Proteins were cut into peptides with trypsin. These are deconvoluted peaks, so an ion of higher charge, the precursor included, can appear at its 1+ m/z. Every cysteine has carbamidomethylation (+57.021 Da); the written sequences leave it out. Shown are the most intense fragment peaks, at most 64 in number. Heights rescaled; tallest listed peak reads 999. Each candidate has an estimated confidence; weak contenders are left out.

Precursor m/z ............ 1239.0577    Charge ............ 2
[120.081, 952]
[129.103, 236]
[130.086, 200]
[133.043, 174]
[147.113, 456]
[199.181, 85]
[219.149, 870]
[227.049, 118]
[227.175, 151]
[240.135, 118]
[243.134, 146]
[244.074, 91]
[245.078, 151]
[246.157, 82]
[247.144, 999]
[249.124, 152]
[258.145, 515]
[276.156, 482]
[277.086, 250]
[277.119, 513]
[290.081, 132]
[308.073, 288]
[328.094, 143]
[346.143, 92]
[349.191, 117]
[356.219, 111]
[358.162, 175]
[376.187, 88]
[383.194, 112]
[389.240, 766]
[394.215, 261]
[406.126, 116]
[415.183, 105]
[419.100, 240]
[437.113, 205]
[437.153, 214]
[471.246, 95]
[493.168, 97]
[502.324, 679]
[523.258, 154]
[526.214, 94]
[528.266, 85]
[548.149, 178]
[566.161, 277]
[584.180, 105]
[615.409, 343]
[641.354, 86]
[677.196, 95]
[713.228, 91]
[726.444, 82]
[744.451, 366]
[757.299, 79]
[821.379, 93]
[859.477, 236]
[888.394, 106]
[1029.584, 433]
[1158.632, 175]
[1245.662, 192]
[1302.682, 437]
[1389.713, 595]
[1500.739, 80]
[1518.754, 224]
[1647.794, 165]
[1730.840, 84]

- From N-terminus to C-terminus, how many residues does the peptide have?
  The peptide has 21 residues.

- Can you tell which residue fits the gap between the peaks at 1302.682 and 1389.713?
  The interval measures 87.031 and matches serine (S), residue mass 87.032.

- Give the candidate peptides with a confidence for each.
  FVFECM[+15.9949]EESGSEGLDELLLEK
Probability correct: 0.99
Alternative assignments: n/a

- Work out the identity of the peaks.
  147.113 = y1, 276.156 = y2, 389.240 = y3, 502.324 = y4, 615.409 = y5, 744.451 = y6, 859.477 = y7, 1029.584 = y9, 1158.632 = y10, 1245.662 = y11, 1302.682 = y12, 1389.713 = y13, 1518.754 = y14, 1647.794 = y15, 247.144 = b2, 394.215 = b3, 523.258 = b4, 129.103 = y1-18, 130.086 = y1-17, 258.145 = y2-18, 726.444 = y6-18, 1500.739 = y14-18, 1730.840 = y16-64, 219.149 = a2, 199.181 = int(LL-28), 227.175 = int(LL), 243.134 = int(EL), 245.078 = int(DE), 249.124 = int(FE-28), 277.086 = int(M[+15.9949]E), 277.119 = int(FE), 290.081 = int(EC), 308.073 = int(CM[+15.9949]), 356.219 = int(ELL), 358.162 = int(LDE), 376.187 = int(VFE), 406.126 = int(M[+15.9949]EE), 415.183 = int(EGLD), 437.113 = int(ECM[+15.9949]), 437.153 = int(FEC), 471.246 = int(LDEL), 566.161 = int(ECM[+15.9949]E), 120.081 = imm(F), 133.043 = imm(C(cam))

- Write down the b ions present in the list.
  b2, b3 and b4.

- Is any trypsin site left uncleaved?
  Zero missed sites.